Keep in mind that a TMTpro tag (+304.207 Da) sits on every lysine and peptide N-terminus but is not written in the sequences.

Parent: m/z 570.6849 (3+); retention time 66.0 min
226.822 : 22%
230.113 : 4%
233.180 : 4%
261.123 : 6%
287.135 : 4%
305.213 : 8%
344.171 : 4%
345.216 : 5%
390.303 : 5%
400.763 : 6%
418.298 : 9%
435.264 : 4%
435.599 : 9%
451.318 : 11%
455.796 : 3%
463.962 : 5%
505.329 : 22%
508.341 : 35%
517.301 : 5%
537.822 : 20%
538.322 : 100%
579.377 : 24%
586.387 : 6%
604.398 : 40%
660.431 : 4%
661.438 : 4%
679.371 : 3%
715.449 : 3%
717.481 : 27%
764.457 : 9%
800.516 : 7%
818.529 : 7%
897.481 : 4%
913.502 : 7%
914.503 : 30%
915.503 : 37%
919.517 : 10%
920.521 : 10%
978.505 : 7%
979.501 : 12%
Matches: {"LSVLTQGQAGK": "99%"}
Monoisotopic mass: 1709.0333 Da
Matched intensity: 39%
Bonds covered: 9 of 10
Measured neutral mass: 1709.033 Da
Order not shown by the fragments: G7-Q8
What each peak is: [(604.398, "b3+"), (508.341, "y2+"), (717.481, "b4+"), (579.377, "y3+"), (505.329, "b2+"), (451.318, "y1+"), (418.298, "b1+"), (764.457, "y5+"), (305.213, "cleaved tag"), (818.529, "b5+"), (800.516, "b5-H2O+"), (586.387, "b3-H2O+"), (390.303, "a1+"), (287.135, "int. TQG")]

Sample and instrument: Enzyme: trypsin. Mass spectrometer: Orbitrap Fusion Lumos.